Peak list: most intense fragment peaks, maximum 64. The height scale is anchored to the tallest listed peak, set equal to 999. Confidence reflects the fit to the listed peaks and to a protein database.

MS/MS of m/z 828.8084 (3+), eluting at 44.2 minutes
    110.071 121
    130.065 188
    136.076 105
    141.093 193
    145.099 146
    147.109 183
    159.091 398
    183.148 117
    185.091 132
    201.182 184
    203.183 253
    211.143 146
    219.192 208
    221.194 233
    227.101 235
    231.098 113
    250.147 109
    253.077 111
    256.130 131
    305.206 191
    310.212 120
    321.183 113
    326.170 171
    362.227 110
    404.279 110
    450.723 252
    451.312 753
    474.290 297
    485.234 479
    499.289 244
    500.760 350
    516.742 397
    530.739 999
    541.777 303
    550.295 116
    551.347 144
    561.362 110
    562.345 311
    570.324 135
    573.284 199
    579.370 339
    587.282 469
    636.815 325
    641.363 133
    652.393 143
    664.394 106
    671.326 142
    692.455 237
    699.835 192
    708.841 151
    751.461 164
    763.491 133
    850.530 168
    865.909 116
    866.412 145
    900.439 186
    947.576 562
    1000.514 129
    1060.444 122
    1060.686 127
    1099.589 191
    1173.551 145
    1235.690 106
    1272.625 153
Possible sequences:
- (itraq8)-GHMIQEVPEVPLVVSNK(itraq8) (high)
- (itraq8)-GHMIQEVPEVLPVVSNK(itraq8) (very low)
The order of two neighbouring residues is in doubt.
Modified residues: an iTRAQ 8-plex tag on the N-terminus and an iTRAQ 8-plex tag on K17; Theoretical neutral mass: 2483.4031 Da; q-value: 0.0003; Taxon: Penaeus vannamei; Precursor neutral mass: 2483.403 Da; Order taken from the database: M3-E6, P8-V10, P11-L12, S15-N16
Ions assigned (first sequence):
| m/z | ion |
|---|---|
| 110.071 | immonium H |
| 250.147 | b(2)^2 |
| 310.212 | int VPL |
| 326.170 | int EVP |
| 362.227 | b(1) |
| 451.312 | y(1) |
| 499.289 | b(2) |
| 500.760 | b(6)^2 |
| 541.777 | b(7)-NH3^2 |
| 550.295 | b(7)^2 |
| 652.393 | y(3) |
| 751.461 | y(4) |
| 850.530 | y(5) |
| 1000.514 | b(6) |
| 1060.686 | y(7) |
| 1099.589 | b(7) |

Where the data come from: Sampled organism(s): Penaeus vannamei. The sample: material: hepatopancreas; treatment: white spot syndrome virus infection; time: 12 h post infection. Digested with trypsin. Recorded on Q Exactive HF.